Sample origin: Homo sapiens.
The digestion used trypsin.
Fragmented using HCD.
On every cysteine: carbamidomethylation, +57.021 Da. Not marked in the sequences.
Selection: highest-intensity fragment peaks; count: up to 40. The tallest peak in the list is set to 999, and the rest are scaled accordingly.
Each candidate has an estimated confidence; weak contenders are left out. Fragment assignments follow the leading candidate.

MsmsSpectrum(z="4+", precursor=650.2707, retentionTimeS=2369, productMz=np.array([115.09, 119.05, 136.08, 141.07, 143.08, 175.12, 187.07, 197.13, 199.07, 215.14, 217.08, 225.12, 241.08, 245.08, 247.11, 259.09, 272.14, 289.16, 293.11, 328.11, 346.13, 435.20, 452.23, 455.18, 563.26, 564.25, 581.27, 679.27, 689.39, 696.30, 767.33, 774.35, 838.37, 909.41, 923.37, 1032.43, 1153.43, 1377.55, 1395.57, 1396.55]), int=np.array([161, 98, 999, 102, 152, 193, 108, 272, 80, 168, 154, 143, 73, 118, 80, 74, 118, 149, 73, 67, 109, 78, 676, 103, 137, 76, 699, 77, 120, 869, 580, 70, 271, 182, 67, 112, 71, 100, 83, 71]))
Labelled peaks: 136.08 (imm. Y); 696.30 (y5); 581.27 (y4); 452.23 (y3); 767.33 (y6); 838.37 (y7); 175.12 (y1); 909.41 (y8); 215.14 (a2); 115.09 (int(AA-CO)); 217.08 (int(ES)); 143.08 (int(AA)); 289.16 (y2); 225.12 (b2-H2O); 563.26 (y4-H2O); 272.14 (y2-NH3); 245.08 (int(DE)); 1032.43 (b8-H2O); 346.13 (int(EES)); 187.07 (int(AD)); 455.18 (b4-H2O); 1377.55 (b11-H2O); 1395.57 (b11); 199.07 (int(ES-H2O)); 435.20 (y3-NH3); 679.27 (y5-NH3); 259.09 (int(EE)); 293.11 (int(EY)); 241.08 (int(EE-H2O)); 774.35 (b6-H2O); 328.11 (int(EES-H2O))
Match: ELDDYREESEEYMAAADEYNR
Estimated probability: 90%
Runners-up: nothing close
Formula: C108H156N28O45S
From protein: Occludin (OCLN, Q16625)
Residues: 463-483
Organism: Homo sapiens
Residues whose order the peaks leave open: E1-E11, Y12-M13